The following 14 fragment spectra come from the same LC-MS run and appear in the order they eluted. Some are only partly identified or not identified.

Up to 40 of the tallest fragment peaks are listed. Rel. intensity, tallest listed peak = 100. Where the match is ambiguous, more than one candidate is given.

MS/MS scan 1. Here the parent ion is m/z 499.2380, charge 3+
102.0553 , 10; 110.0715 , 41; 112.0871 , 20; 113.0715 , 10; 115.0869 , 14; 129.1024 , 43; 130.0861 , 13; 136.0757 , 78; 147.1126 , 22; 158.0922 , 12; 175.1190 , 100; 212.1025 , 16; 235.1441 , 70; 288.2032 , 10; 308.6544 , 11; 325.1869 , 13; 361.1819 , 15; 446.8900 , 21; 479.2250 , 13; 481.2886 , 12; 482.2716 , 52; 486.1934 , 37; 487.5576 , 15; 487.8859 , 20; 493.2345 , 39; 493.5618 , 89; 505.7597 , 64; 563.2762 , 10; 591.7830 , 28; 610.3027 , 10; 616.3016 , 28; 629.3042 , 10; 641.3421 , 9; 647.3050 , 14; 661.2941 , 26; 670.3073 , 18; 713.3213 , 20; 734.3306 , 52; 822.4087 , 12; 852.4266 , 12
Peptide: (fo)-ERGDINHERGER
P(correct): 0.65
Other possibilities: other (0.35)
Neutral mass: 1494.692 Da
What each peak is:
imm. E	102.0553
imm. H	110.0715
imm. R-NH3	112.0871
y1-NH3	158.0922
y1	175.1190
y3	361.1819
y11^3	446.8900
b4	486.1934
precursor-H2O^3	493.2345
precursor-NH3^3	493.5618
y8^2	505.7597
y9^2	563.2762
y10^2	591.7830
y5-NH3	629.3042
b11^2	661.2941
b6	713.3213

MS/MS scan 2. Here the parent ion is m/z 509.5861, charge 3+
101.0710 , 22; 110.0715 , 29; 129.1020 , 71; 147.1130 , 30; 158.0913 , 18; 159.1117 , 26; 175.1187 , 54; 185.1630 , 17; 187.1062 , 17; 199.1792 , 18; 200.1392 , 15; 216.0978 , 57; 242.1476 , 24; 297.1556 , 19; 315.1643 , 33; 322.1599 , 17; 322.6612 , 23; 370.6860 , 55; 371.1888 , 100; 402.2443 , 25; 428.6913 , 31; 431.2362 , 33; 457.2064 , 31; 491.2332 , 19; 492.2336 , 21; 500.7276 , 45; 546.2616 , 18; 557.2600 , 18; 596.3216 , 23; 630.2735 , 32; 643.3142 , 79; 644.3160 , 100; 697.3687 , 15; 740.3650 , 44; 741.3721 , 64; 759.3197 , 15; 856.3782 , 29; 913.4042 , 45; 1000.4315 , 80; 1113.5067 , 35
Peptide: VSQVLSGPESDH(cam)SK
P(correct): 0.60
Other possibilities: VSQVLSGPESD(cam)HSK (0.15); other (0.25)
The fragments leave the site open.
Neutral mass: 1525.736 Da
What each peak is, assuming the first:
imm. Q	101.0710
imm. H	110.0715
y1-H2O	129.1020
y1	147.1130
a2	159.1117
b2	187.1062
b3-H2O	297.1556
b3	315.1643
y7^2	428.6913
y8^2	457.2064
y9^2	500.7276
y10^2	557.2600
y5	630.2735
y6	759.3197
y7	856.3782
y8	913.4042
y9	1000.4315
y10	1113.5067

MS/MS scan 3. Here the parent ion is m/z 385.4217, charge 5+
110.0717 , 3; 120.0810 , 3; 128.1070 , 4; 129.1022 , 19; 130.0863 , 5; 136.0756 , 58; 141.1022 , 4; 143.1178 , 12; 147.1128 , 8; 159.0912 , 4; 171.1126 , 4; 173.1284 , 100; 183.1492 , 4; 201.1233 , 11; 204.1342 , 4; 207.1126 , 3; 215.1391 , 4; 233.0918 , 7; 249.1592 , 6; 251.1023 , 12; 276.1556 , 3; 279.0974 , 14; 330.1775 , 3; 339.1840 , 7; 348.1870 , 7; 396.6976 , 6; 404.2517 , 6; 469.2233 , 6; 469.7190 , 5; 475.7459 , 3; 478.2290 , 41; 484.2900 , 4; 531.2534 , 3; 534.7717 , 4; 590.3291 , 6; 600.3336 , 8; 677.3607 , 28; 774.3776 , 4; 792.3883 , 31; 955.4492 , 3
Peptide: SKNGIH(cam)LYLKPLGPGSGK
P(correct): 0.15
Other possibilities: (cam)-SKNGIHLYLKPLGPGSGK (0.10); SKNGIHLYLK(cam)PLGPGSGK (0.10); other (0.65)
The fragments leave the site open.
Neutral mass: 1922.072 Da
What each peak is, assuming the first:
imm. H	110.0717
y1-H2O	129.1022
y1-NH3	130.0863
imm. Y	136.0756
y1	147.1128
y2	204.1342
b3	330.1775
y4	348.1870

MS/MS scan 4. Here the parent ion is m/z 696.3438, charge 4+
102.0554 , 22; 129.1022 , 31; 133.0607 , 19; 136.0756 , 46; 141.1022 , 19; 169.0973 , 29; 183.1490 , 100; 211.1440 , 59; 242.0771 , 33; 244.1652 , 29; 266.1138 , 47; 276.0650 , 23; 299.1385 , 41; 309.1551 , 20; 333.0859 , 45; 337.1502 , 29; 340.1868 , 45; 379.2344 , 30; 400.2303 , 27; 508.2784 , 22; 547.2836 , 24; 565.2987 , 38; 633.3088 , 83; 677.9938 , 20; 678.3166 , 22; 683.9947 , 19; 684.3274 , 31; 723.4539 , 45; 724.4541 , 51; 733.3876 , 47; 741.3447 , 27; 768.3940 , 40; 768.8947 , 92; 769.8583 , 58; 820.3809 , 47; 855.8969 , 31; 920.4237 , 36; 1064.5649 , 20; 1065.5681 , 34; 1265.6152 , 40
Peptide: EGPAPIPAPLEATGSEPTEDAEGH(cam)KPK
P(correct): 0.20
Other possibilities: EGPAPIPAPLEATGSEPTEDAEGHK(cam)PK (0.10); other (0.70)
The fragments leave the site open.
Neutral mass: 2781.346 Da
What each peak is, assuming the first:
a1	102.0554
y1-H2O	129.1022
y2	244.1652
b3-H2O	266.1138
b4-H2O	337.1502
int. PLE	340.1868
int. PAPI	379.2344
int. PAPLE	508.2784
b6-H2O	547.2836
b6	565.2987
y11^2	633.3088
y19^3	683.9947
y19^3 13C	684.3274
b8	733.3876
y13^2	741.3447
y14^2	769.8583
y15^2	820.3809
y16^2	855.8969
y17^2	920.4237
y11	1265.6152

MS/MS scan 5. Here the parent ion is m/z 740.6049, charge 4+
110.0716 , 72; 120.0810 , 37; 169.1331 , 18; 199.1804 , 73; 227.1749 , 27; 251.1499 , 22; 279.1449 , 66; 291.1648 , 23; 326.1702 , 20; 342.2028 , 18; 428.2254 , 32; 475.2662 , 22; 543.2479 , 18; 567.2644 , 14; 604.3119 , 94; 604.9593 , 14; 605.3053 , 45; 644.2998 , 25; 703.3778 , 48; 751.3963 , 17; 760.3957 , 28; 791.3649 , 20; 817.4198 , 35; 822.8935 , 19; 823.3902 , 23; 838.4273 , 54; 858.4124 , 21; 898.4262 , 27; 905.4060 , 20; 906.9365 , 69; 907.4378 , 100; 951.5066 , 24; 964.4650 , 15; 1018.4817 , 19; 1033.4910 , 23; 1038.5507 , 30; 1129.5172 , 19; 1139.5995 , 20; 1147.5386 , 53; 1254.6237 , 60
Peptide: (fo)-LHPVEVGGTDNPAFNHVELNFTDHSGK
P(correct): 0.90
Other possibilities: nothing close
Modifications: formylation on the N-terminus
Backbone bonds with an ion: 18 of 26
Neutral mass: 2958.390 Da
What each peak is:
imm. H	110.0716
imm. F	120.0810
a2	251.1499
b2	279.1449
y3	291.1648
int. PVE	326.1702
int. VEL	342.2028
y4	428.2254
b4	475.2662
y5	543.2479
int. PAFNH	567.2644
b5	604.3119
b17^3	604.9593
y6	644.2998
b6	703.3778
b7	760.3957
y7	791.3649
b8	817.4198
y14^2	822.8935
y14^2 13C	823.3902
y15^2	858.4124
b17-NH3^2	898.4262
y8	905.4060
b17^2	906.9365
b17^2 13C	907.4378
y9	1018.4817
b10	1033.4910
b11-H2O	1129.5172
b11	1147.5386

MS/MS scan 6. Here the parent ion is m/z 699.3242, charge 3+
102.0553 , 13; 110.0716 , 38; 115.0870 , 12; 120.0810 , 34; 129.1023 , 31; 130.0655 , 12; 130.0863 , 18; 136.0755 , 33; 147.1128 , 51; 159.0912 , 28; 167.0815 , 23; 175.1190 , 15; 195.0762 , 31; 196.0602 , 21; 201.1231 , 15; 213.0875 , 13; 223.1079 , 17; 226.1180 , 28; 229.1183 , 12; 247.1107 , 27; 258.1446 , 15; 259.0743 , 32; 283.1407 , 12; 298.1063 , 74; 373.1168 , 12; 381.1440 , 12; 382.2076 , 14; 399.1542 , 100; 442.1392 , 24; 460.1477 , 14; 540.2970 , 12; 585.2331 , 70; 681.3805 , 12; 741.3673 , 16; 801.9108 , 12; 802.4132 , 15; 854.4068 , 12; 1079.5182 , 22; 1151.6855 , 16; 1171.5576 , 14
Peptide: EM(ox)NSAFAHLPQGVLWTC(triox)K
P(correct): 0.40
Other possibilities: other (0.60)
Neutral mass: 2094.951 Da
What each peak is:
a1	102.0553
imm. H	110.0716
imm. F	120.0810
y1-H2O	129.1023
y1-NH3	130.0863
y1	147.1128
imm. W	159.0912
b2-CH4SO	213.0875
int. PQ	226.1180
b2-H2O	259.0743
int. PQG	283.1407
y2	298.1063
b3-H2O	373.1168
y3-H2O	381.1440
int. PQGV	382.2076
y3	399.1542
b4-H2O	460.1477
y4	585.2331
y7	854.4068
y9	1079.5182

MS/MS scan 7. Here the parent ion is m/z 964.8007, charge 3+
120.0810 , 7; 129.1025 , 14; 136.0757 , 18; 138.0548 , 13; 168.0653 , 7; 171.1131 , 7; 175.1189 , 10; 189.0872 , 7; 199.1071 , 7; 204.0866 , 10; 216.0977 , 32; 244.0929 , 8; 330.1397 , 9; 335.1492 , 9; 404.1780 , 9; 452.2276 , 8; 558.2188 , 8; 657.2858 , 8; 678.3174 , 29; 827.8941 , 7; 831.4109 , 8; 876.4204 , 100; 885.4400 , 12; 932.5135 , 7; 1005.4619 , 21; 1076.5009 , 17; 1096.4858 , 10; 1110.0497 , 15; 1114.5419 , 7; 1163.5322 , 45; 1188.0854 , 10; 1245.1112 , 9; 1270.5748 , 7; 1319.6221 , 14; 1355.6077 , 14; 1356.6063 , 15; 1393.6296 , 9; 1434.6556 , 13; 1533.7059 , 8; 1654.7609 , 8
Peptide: TSNTNGVDTILDKVDGVSAEPTPESW(kyn)R
P(correct): 0.85
Other possibilities: other (0.15)
Modifications: oxidation to kynurenine on W26
Backbone bonds with an ion: 15 of 26
Neutral mass: 2891.380 Da
What each peak is:
int. PT-CO	171.1131
y1	175.1189
b2	189.0872
int. PT	199.1071
int. NT	216.0977
int. NTN	330.1397
b4	404.1780
y3	452.2276
b6-NH3	558.2188
b7-NH3	657.2858
y5	678.3174
y15^2	831.4109
y7	876.4204
y8	1005.4619
y9	1076.5009
y20^2	1110.0497
y10	1163.5322
y22^2	1188.0854
y23^2	1245.1112
y12	1319.6221
y13	1434.6556
y14	1533.7059

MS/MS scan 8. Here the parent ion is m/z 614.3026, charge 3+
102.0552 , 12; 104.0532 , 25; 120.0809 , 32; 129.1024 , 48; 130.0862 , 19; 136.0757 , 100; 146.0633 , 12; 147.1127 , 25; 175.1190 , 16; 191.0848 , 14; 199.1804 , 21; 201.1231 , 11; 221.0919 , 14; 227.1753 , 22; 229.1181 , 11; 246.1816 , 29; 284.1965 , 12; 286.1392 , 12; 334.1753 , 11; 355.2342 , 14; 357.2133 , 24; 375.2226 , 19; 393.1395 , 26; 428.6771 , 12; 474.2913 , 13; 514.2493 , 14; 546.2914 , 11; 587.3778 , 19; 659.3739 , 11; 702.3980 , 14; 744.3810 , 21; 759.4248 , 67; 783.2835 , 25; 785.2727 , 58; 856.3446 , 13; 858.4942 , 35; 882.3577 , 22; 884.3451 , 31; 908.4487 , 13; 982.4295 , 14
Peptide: MSINAEDVVVGDLVEVK, carrying an aluminium ion in place of three protons (+23.958 Da) at an undetermined site
P(correct): 0.90
Other possibilities: nothing close
Neutral mass: 1839.886 Da
What each peak is:
imm. E	102.0552
imm. M	104.0532
y1-H2O	129.1024
y1-NH3	130.0862
y1	147.1127
a2	191.0848
int. SI	201.1231
int. DL	229.1181
y2	246.1816
int. GDL	286.1392
int. VVVG	355.2342
y3-H2O	357.2133
y3	375.2226
y4	474.2913
y5	587.3778
y6	702.3980
y7	759.4248
b7	785.2727
a8	856.3446
y8	858.4942
b8	884.3451

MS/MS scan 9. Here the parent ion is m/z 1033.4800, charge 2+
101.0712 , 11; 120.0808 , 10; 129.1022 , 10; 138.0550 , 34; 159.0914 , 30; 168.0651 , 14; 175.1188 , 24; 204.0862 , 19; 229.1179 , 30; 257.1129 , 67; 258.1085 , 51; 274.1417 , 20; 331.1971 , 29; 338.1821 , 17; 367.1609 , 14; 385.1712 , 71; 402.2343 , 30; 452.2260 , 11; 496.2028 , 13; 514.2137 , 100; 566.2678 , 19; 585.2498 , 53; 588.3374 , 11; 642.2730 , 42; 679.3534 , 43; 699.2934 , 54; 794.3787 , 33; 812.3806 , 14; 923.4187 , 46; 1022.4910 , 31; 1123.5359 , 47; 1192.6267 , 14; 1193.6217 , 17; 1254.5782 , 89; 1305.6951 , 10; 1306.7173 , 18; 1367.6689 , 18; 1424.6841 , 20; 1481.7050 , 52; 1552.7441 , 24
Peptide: (fo)-DIQEAGGIMTVEDLNNYR
P(correct): 0.90
Other possibilities: nothing close
Modifications: formylation on the N-terminus
Backbone bonds with an ion: 16 of 17
Neutral mass: 2064.945 Da
What each peak is:
imm. Q	101.0712
y1	175.1188
a2	229.1179
b2	257.1129
int. QE	258.1085
y2	338.1821
b3-H2O	367.1609
b3	385.1712
y3	452.2260
b4-H2O	496.2028
b4	514.2137
y4	566.2678
b5	585.2498
b6	642.2730
y5	679.3534
b7	699.2934
y6	794.3787
b8	812.3806
y7	923.4187
y8	1022.4910
y9	1123.5359
y10	1254.5782
y11	1367.6689
y12	1424.6841
y13	1481.7050
y14	1552.7441

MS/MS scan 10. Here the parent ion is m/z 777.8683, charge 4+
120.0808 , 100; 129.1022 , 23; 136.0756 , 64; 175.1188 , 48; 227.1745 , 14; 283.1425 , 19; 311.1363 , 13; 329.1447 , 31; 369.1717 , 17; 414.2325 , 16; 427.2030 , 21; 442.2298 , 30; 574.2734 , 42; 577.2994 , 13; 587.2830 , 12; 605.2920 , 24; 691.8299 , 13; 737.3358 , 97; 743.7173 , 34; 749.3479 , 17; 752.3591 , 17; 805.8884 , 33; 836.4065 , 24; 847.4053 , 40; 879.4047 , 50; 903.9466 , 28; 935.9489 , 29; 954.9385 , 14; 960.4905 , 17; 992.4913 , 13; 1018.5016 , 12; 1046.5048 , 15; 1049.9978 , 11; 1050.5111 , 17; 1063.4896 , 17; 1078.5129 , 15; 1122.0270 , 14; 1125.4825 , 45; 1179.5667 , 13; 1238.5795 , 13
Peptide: (fo)-KGDIYFNSGDLLM(ox)IDRENFVYFHDR
P(correct): 0.85
Other possibilities: other (0.15)
Modifications: formylation on the N-terminus and oxidation on M13
Backbone bonds with an ion: 19 of 24
Neutral mass: 3107.444 Da
What each peak is:
imm. F	120.0808
a1	129.1022
imm. Y	136.0756
y1	175.1188
int. LL	227.1745
b3-H2O	311.1363
b3	329.1447
y5^2	369.1717
a4	414.2325
y3	427.2030
b4	442.2298
y4	574.2734
a5	577.2994
b5-H2O	587.2830
b5	605.2920
y10^2	691.8299
y5	737.3358
y11^2	749.3479
b6	752.3591
y12^2	805.8884
y6	836.4065
y13-CH4SO^2	847.4053
y13^2	879.4047
y14-CH4SO^2	903.9466
y14^2	935.9489
y15-CH4SO^2	960.4905
y15^2	992.4913
y16^2	1049.9978
b18^2	1063.4896
y17^2	1078.5129
y18^2	1122.0270
b10	1125.4825
b11	1238.5795

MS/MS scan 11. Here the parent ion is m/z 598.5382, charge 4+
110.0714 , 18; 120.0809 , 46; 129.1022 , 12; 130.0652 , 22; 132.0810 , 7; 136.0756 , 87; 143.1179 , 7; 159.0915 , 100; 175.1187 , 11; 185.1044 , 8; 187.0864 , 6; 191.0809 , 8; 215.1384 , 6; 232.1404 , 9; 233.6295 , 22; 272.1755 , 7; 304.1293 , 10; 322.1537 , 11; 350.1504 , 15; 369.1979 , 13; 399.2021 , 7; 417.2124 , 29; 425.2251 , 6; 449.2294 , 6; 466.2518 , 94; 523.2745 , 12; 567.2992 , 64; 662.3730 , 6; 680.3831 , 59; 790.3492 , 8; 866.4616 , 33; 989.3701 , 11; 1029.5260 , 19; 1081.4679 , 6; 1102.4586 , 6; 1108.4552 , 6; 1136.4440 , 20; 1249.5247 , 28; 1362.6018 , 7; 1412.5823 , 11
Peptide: IDSFQYHND(-h2o)FIYWLTPHGR
P(correct): 0.40
Other possibilities: ID(-h2o)SFQYHNDFIYWLTPHGR (0.35); IDS(-h2o)FQYHNDFIYWLTPHGR (0.15); other (0.10)
The fragments leave the site open.
Neutral mass: 2390.124 Da
What each peak is, assuming the first:
imm. H	110.0714
imm. F	120.0809
imm. Y	136.0756
imm. W	159.0915
y1	175.1187
y3^2	185.1044
int. LT	215.1384
y2	232.1404
y4^2	233.6295
int. YW-CO	322.1537
int. YW	350.1504
y3	369.1979
y7-NH3^2	425.2251
y4-NH3	449.2294
y4	466.2518
y5	567.2992
y6-H2O	662.3730
y6	680.3831
y7	866.4616
y8	1029.5260
b9	1102.4586
b10	1249.5247
b11	1362.6018

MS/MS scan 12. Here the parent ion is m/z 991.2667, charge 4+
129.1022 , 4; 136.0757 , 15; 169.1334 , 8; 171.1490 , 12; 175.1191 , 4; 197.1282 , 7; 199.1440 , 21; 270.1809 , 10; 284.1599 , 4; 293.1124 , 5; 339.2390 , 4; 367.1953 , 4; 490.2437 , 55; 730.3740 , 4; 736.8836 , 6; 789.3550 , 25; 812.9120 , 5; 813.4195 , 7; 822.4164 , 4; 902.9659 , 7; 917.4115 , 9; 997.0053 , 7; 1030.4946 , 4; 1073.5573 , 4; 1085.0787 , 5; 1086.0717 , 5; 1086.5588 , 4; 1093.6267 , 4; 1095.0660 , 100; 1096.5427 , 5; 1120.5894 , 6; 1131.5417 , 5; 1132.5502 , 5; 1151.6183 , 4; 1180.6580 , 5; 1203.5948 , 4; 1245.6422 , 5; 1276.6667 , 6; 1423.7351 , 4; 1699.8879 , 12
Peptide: unidentified
Neutral mass: 3961.038 Da

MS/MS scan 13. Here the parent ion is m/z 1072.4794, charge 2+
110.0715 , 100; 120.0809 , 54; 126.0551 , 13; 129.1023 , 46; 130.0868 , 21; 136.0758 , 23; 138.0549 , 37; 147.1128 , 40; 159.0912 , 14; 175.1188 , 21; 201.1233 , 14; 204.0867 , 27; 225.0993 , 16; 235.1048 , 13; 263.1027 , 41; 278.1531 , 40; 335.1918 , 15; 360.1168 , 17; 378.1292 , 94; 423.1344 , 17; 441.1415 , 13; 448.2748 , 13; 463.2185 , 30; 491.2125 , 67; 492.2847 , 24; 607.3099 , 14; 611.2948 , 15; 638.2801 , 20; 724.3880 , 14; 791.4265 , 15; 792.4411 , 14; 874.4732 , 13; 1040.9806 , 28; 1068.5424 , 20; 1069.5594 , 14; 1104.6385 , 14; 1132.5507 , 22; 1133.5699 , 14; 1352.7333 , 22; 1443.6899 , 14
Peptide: (fo)-SFDIFC(cam)DVGHM(ox)ALDTLMK
P(correct): 0.85
Other possibilities: other (0.15)
Modifications: formylation on the N-terminus, carbamidomethylation on C6 and oxidation on M11
Backbone bonds with an ion: 10 of 17
Neutral mass: 2142.944 Da
What each peak is:
imm. H	110.0715
imm. F	120.0809
y1-H2O	129.1023
y1-NH3	130.0868
y1	147.1128
a2	235.1048
b2	263.1027
y2	278.1531
b3-H2O	360.1168
b3	378.1292
int. FC(cam)D	423.1344
a4	463.2185
b4	491.2125
y4	492.2847
y5	607.3099
b5	638.2801
y7	791.4265
y8-CH4SO	874.4732
y10-CH4SO	1068.5424
y10	1132.5507

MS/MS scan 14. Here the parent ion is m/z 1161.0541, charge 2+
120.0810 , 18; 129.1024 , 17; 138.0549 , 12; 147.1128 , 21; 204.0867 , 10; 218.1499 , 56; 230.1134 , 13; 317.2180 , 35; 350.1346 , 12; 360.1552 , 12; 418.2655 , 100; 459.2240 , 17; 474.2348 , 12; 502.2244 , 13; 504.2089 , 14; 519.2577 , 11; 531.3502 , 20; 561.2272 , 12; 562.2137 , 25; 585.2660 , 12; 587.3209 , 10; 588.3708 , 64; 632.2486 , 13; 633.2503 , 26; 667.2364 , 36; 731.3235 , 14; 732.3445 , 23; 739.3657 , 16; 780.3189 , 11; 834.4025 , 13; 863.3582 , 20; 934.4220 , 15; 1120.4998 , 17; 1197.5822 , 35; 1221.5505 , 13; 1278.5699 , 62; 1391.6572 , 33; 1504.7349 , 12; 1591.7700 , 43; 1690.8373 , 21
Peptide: QTSFDAVFLDPFDVC(triox)GLTVAK
P(correct): 0.40
Other possibilities: other (0.60)
Neutral mass: 2320.094 Da
What each peak is:
imm. F	120.0810
y1-H2O	129.1024
y1	147.1128
y2	218.1499
b2	230.1134
y3	317.2180
int. SFD	350.1346
int. DPF	360.1552
y4	418.2655
int. PFDV	459.2240
y5	531.3502
b5-H2O	561.2272
b5-NH3	562.2137
y6	588.3708
b6-NH3	633.2503
int. PFDVC(triox)G	667.2364
y7	739.3657
y11	1197.5822

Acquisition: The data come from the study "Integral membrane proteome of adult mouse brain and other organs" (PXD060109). Sample source (organism): Mus musculus. Sample details: genotype: wild type; material: kidney; extract: integral membrane fraction (carbonate-extracted); time: adult. The digest was prepared with trypsin.